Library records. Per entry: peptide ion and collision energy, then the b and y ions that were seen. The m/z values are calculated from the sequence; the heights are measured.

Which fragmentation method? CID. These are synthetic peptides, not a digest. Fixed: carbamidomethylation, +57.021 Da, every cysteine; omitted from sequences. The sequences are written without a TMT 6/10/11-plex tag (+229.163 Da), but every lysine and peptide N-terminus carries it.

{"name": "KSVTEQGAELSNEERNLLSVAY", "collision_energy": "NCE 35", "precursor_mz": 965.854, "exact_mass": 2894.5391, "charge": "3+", "peaks": [[502.313, 4, "b5^2"], [566.342, 4, "b6^2"], [594.853, 4, "b7^2"], [630.372, 9, "b8^2"], [694.893, 30, "b9^2"], [751.435, 13, "b10^2"], [794.951, 9, "b11^2"], [851.972, 9, "b12^2"], [882.942, 4, "y16^2"], [916.494, 17, "b13^2"], [935.531, 4, "y8"], [981.015, 9, "b14^2"], [1059.066, 9, "b15^2"], [1116.087, 9, "b16^2"], [1172.629, 57, "b17^2"], [1229.171, 100, "b18^2"], [1272.687, 43, "b19^2"], [1322.221, 17, "b20^2"], [1357.740, 4, "b21^2"], [1394.691, 4, "y12"]]}

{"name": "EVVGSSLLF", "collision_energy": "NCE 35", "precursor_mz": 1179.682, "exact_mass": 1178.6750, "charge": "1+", "peaks": [[359.213, 6, "b1"], [458.281, 13, "b2"], [557.350, 20, "b3"], [614.371, 10, "b4"], [701.403, 15, "b5"], [788.435, 31, "b6"], [901.519, 61, "b7"], [1014.603, 100, "b8"]]}

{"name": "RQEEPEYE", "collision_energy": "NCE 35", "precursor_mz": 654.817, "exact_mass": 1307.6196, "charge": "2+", "peaks": [[311.124, 15, "y2"], [386.271, 24, "b1"], [435.238, 11, "b5^2"], [499.759, 100, "b6^2"], [514.330, 5, "b2"], [537.219, 30, "y4"], [581.291, 46, "b7^2"], [643.372, 16, "b3"], [666.262, 1, "y5"], [772.415, 47, "b4"], [998.510, 20, "b6"], [1161.574, 3, "b7"]]}

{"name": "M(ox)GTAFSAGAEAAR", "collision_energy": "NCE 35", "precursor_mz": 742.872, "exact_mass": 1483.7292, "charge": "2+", "peaks": [[246.156, 1, "y2"], [287.651, 7, "y6^2"], [317.193, 58, "y3"], [377.206, 14, "b1"], [434.227, 4, "b2"], [446.236, 5, "y4"], [475.738, 1, "y10^2"], [517.273, 7, "y5"], [535.275, 11, "b3"], [574.294, 17, "y6"], [606.312, 26, "b4"], [645.331, 24, "y7"], [732.363, 36, "y8"], [753.380, 19, "b5"], [840.412, 17, "b6"], [879.432, 48, "y9"], [911.449, 24, "b7"], [950.469, 61, "y10"], [968.471, 11, "b8"], [1039.508, 13, "b9"], [1051.517, 20, "y11"], [1108.538, 100, "y12"], [1168.551, 56, "b10"], [1239.588, 11, "b11"], [1310.625, 21, "b12"]]}

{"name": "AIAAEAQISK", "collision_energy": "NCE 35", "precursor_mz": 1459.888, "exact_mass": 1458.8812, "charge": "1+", "peaks": [[414.291, 5, "b2"], [463.308, 12, "y2"], [485.328, 16, "b3"], [556.366, 20, "b4"], [576.392, 12, "y3"], [685.408, 46, "b5"], [704.450, 13, "y4"], [756.445, 40, "b6"], [775.488, 30, "y5"], [884.504, 100, "b7"], [904.530, 12, "y6"], [975.567, 19, "y7"], [997.588, 56, "b8"], [1046.604, 26, "y8"], [1084.620, 23, "b9"], [1159.688, 21, "y9"]]}